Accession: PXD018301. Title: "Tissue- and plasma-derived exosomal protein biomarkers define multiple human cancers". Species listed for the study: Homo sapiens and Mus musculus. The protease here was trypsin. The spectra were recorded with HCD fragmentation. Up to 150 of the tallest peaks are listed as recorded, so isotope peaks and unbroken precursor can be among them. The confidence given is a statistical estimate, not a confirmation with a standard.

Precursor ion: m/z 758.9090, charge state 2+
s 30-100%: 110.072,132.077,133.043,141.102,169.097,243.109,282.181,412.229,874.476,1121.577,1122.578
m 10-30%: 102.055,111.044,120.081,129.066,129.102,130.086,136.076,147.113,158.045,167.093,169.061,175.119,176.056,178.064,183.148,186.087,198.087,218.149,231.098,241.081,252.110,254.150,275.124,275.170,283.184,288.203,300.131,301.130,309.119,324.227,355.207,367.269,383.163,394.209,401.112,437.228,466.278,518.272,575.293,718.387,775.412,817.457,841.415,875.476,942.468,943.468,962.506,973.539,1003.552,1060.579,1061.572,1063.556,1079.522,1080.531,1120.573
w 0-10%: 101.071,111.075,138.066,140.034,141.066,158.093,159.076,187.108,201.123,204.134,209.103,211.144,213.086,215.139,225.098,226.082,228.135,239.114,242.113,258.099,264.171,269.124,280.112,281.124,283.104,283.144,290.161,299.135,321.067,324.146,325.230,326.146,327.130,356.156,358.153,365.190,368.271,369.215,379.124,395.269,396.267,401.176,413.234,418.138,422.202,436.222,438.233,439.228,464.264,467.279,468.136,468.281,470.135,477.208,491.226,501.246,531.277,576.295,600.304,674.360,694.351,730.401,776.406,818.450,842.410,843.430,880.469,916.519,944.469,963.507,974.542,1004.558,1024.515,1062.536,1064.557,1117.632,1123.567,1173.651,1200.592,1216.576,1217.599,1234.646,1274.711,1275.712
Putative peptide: GQGTLSVVTVYH[Carbamidomethyl]AK 70%
Measured neutral mass: 1515.803 Da
Fragment matches:
| m/z | ion |
|---|---|
| 147.113 | y1 |
| 218.149 | y2 |
| 412.229 | y3 |
| 575.293 | y4 |
| 674.360 | y5 |
| 775.412 | y6 |
| 874.476 | y7 |
| 973.539 | y8 |
| 1060.579 | y9 |
| 1173.651 | y10 |
| 1274.711 | y11 |
| 730.401 | y13^2+ |
| 186.087 | b2 |
| 243.109 | b3 |
| 129.102 | y1-H2O |
| 130.086 | y1-NH3 |
| 201.123 | y2-NH3 |
| 169.061 | b2-NH3 |
| 225.098 | b3-H2O |
| 226.082 | b3-NH3 |
| 326.146 | b4-H2O |
| 327.130 | b4-NH3 |
| 439.228 | b5-H2O |
| 158.093 | a2 |
| 101.071 | immonium Q |
| 110.072 | immonium H |
| 136.076 | immonium Y |
| 111.075 | immonium H M+1 |
| 413.234 | y3 M+1 |
| 576.295 | y4 M+1 |
| 875.476 | y7 M+1 |
| 974.542 | y8 M+1 |
| 1275.712 | y11 M+1 |